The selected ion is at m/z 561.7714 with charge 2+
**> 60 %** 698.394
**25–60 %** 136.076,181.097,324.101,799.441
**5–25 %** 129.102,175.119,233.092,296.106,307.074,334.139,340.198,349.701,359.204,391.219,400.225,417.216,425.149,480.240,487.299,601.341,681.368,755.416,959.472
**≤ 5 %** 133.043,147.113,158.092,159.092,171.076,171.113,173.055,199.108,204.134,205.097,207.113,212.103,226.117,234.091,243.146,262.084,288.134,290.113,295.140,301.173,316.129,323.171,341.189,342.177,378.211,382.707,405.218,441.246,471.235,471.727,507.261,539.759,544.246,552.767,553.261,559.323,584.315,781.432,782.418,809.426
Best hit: YC(cam)TPNKPSR
Chance of being right: 99%
Other possibilities: none
Molecular formula: C47H75N15O15S; Theoretical neutral mass: 1121.5288 Da; Cleavages seen: 7 of 8; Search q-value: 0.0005; Measured neutral mass: 1121.528 Da; Order taken from the database: P7-S8
Marked peaks: 175.119 (y(1)+ +R); 359.204 (y(3)+ +PS); 487.299 (y(4)+ +K); 601.341 (y(5)+ +N); 301.173 (y(5)++); 698.394 (y(6)+ +P); 349.701 (y(6)++); 799.441 (y(7)+ +T); 400.225 (y(7)++); 959.472 (y(8)+ +C(cam)); 480.240 (y(8)++); 324.101 (b(2)+ +YC(cam)); 425.149 (b(3)+ +T); 158.092 (y(1)-NH3+); 341.189 (y(3)-H2O+); 342.177 (y(3)-NH3+); 584.315 (y(5)-NH3+); 681.368 (y(6)-NH3+); 781.432 (y(7)-H2O+); 782.418 (y(7)-NH3+); 391.219 (y(7)-H2O++); 471.235 (y(8)-H2O++); 471.727 (y(8)-NH3++); 296.106 (a(2)+); 552.767 (prec-H2O++); 553.261 (prec-NH3++); 171.113 (int(TP-CO)); 181.097 (int(TP-H2O)); 199.108 (int(TP)); 212.103 (int(PN)); 234.091 (int(C(cam)T-CO)); 243.146 (int(NK)); 262.084 (int(C(cam)T)); 340.198 (int(PNK)); 441.246 (int(TPNK)); 133.043 (Imm-C(cam)); 136.076 (Imm-Y)

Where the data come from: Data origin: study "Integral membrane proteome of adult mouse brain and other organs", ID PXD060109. The specimen is from Mus musculus. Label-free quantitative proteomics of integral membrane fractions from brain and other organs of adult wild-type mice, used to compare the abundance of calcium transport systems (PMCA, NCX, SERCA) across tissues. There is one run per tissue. The protein sample was treated with trypsin for digestion.